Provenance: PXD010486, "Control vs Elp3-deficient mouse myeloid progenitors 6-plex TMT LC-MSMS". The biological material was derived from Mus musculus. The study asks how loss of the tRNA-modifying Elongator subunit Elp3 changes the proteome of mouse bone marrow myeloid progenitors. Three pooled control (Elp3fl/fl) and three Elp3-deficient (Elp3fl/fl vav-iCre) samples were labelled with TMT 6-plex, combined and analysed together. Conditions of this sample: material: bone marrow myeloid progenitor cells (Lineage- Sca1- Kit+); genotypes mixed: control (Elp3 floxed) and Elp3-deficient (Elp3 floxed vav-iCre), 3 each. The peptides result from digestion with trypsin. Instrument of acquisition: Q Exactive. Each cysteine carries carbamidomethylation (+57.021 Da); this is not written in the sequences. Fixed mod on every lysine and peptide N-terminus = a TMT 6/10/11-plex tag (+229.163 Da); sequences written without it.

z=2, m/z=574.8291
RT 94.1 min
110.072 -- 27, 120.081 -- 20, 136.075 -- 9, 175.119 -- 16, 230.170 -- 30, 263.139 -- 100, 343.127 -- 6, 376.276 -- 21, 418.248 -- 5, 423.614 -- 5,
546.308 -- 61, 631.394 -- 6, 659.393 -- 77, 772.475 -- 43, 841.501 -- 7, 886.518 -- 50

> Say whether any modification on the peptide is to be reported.
Negative.

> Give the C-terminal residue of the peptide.
Phenylalanine [F].

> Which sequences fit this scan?
STGALLNPF
Estimated probability: 0.99

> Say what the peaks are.
m/z 263.14: y2+
m/z 418.25: b2+
m/z 546.31: b4+
m/z 659.39: b5+
m/z 772.48: b6+
m/z 886.52: b7+
m/z 631.39: a5+
m/z 120.08: immonium F
m/z 230.17: tag ion

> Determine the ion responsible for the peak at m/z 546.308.
Identity of m/z 546.308: b4+ - the first 4 residues (STGA), charge 1+.

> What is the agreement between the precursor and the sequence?
Compared with the calculated m/z (574.8293), the error amounts to -0.3 ppm.